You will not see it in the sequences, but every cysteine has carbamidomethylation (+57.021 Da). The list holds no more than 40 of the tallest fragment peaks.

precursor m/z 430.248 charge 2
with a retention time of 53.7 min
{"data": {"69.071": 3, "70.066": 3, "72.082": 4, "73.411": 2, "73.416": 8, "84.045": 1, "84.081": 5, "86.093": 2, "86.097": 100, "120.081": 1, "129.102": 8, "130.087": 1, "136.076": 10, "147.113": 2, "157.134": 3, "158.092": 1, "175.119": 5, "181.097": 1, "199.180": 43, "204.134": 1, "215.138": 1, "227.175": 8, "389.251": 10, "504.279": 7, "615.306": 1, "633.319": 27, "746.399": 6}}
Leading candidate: IIEDTLR (confidence 99%)
Mods: none; Theoretical neutral mass: 858.4811 Da; Share of listed intensity explained: 79%; Cleavages seen: 5 of 6; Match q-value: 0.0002; Protein: Arp2/3 complex 34 kDa subunit (NEMVEDRAFT_v1g241492, A7RY65)
Peak annotations: 175.119 y_1; 389.251 y_3; 504.279 y_4; 633.319 y_5; 746.399 y_6; 227.175 b_2; 158.092 y_1-NH3; 615.306 y_5-H2O; 199.180 a_2; 215.138 internal-TL; 84.045 imm. E-H2O; 86.097 imm. L/I

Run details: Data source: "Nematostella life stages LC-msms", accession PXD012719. The sample derives from Nematostella vectensis. Cleavage enzyme: trypsin. These are HCD spectra acquired on Q Exactive.